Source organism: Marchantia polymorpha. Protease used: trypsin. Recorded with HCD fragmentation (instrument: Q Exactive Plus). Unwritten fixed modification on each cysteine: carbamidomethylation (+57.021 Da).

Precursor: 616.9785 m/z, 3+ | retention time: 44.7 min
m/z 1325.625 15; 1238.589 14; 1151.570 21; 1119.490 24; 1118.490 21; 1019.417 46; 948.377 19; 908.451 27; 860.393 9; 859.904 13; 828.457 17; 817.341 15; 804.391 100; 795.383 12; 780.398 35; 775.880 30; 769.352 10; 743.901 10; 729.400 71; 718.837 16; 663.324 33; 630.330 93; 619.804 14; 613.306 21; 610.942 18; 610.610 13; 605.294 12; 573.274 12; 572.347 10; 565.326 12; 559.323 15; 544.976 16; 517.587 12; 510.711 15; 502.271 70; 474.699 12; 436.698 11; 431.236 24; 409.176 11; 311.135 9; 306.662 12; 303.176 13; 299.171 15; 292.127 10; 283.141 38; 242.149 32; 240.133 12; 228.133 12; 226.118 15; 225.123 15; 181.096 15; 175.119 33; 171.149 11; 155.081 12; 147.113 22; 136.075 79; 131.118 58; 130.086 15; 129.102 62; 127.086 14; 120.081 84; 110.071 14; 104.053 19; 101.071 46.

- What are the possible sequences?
  LQGPQSSGSVQSEFNKR (prob. 0.99)

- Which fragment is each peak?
  m/z 175.12: y1
m/z 780.40: y6
m/z 908.45: y7
m/z 1151.57: y10
m/z 619.80: y11^2+
m/z 663.32: y12^2+
m/z 775.88: y14^2+
m/z 517.59: y14^3+
m/z 804.39: y15^2+
m/z 242.15: b2
m/z 299.17: b3
m/z 718.84: y13-NH3^2+
m/z 795.38: y15-H2O^2+
m/z 859.90: y16-NH3^2+
m/z 225.12: b2-NH3
m/z 283.14: internal QGP
m/z 101.07: imm Q
m/z 120.08: imm F